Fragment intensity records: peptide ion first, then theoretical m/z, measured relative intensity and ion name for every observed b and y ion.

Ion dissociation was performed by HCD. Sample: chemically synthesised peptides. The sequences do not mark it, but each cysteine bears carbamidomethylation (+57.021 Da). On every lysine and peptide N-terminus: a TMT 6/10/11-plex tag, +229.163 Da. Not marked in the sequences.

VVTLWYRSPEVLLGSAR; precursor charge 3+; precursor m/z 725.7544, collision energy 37
175.119 100 y1+
329.239 81 b1+
390.210 26 y4+
428.307 25 b2+
503.294 29 y5+
529.355 45 b3+
574.345 60 b7++
616.378 23 y6+
617.861 23 b8++
642.439 84 b4+
674.373 12 y12++
715.446 37 y7+
730.909 64 b10++
767.412 10 y13++
780.443 58 b11++
823.954 11 y14++
828.518 44 b5+
836.985 63 b12++
844.489 15 y8+
874.478 23 y15++
893.527 23 b13++
922.038 21 b14++
924.012 53 y16++
941.541 78 y9+
965.554 12 b15++
1001.072 18 b16++
1028.573 52 y10+

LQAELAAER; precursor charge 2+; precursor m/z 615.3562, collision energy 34
175.119 100 y1+
304.162 4 y2+
343.254 51 b1+
375.199 6 y3+
446.236 7 y4+
471.313 31 b2+
542.350 15 b3+
559.320 39 y5+
671.393 67 b4+
688.362 9 y6+
759.400 25 y7+
784.477 37 b5+
855.514 43 b6+
887.458 43 y8+
926.551 30 b7+
1055.593 35 b8+

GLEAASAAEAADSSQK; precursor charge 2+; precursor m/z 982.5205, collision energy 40
287.192 54 b1+
376.276 71 y1+
400.276 48 b2+
504.334 26 y2+
529.318 100 b3+
591.366 22 y3+
600.355 67 b4+
671.393 48 b5+
678.398 75 y4+
758.425 38 b6+
793.425 18 y5+
829.462 29 b7+
864.462 16 y6+
900.499 25 b8+
935.500 19 y7+
1029.541 25 b9+
1064.542 11 y8+
1100.578 14 b10+
1135.579 14 y9+
1171.616 7 b11+
1206.616 8 y10+
1286.643 17 b12+
1293.648 11 y11+
1364.686 7 y12+
1373.675 2 b13+
1435.723 5 y13+
1460.707 2 b14+
1564.765 2 y14+
1588.765 1 b15+

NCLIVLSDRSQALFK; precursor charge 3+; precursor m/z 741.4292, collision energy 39
344.213 54 b1+
376.276 92 y1+
504.244 56 b2+
523.344 73 y2+
539.832 100 y7++
597.346 6 y8++
617.328 63 b3+
636.428 36 y3+
640.862 9 y9++
650.866 13 b9++
694.382 3 b10++
697.404 13 y10++
707.465 31 y4+
730.412 77 b4+
746.938 20 y11++
758.411 8 b11++
793.930 8 b12++
803.480 17 y12++
829.480 47 b5+
835.524 8 y5+
850.472 10 b13++
860.022 9 y13++
922.556 20 y6+
924.006 5 b14++
940.037 11 y14++
942.564 17 b6+
1029.596 5 b7+
1078.657 3 y7+
1144.623 11 b8+
1280.716 3 y9+
1393.800 2 y10+
1492.869 2 y11+

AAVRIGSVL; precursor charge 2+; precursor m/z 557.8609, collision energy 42
132.102 24 y1+
231.170 36 y2+
301.207 55 b1+
314.211 71 b4++
370.753 5 b5++
372.244 100 b2+
375.224 2 y4+
399.263 17 b6++
442.779 43 b7++
471.313 100 b3+
492.314 29 b8++
644.409 14 y6+
743.477 17 y7+
797.519 10 b6+
814.515 52 y8+
884.552 5 b7+